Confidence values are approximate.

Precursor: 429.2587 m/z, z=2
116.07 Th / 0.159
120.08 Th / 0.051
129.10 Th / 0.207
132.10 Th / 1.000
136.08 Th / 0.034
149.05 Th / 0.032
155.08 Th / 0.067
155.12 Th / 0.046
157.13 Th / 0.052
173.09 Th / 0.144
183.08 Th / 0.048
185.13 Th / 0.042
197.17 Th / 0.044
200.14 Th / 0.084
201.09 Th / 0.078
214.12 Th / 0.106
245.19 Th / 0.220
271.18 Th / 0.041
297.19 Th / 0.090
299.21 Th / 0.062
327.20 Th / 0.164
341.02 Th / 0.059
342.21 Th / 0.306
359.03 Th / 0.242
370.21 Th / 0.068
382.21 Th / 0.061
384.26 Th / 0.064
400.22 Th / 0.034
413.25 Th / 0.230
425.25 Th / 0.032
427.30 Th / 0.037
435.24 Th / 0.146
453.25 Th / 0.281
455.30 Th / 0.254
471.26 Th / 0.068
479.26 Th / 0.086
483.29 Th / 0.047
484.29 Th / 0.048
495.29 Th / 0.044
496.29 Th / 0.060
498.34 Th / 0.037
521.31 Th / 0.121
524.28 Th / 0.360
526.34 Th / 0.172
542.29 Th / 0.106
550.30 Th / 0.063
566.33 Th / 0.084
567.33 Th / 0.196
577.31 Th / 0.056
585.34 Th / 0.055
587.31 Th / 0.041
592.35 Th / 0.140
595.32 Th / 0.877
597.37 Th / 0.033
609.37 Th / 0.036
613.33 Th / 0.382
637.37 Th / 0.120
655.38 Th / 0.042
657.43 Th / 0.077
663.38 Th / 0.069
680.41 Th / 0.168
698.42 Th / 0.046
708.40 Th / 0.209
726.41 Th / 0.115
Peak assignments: y1 132.10 | y2 245.19 | y7 657.43 | b2 201.09 | b4 400.22 | b5 471.26 | b6 542.29 | b7 613.33 | b8 726.41 | b2-H2O 183.08 | b4-H2O 382.21 | b5-H2O 453.25 | b6-H2O 524.28 | b7-H2O 595.32 | b8-H2O 708.40 | a2 173.09 | a7 585.34 | a8 698.42 | int AL-CO 157.13 | int AL 185.13 | int AK 200.14 | int AAA 214.12 | int AAK 271.18 | int AAAL 327.20 | int AAKA 342.21
Plausible peptides: {"EAAKAAALL": "99%"}
Modified residues: none
Explained intensity: 58%
Cleavages seen: 6 of 8
Protein match: UBX domain-containing protein 4 (UBXN4, Q92575)
Location: 291-299

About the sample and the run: The origin of the sample is Homo sapiens. Experimental condition: extract: HLA-I bound peptides (immunoprecipitation). The experiment did not involve protease digestion of the sample. The instrument was Orbitrap Fusion Lumos, and the fragmentation method was HCD.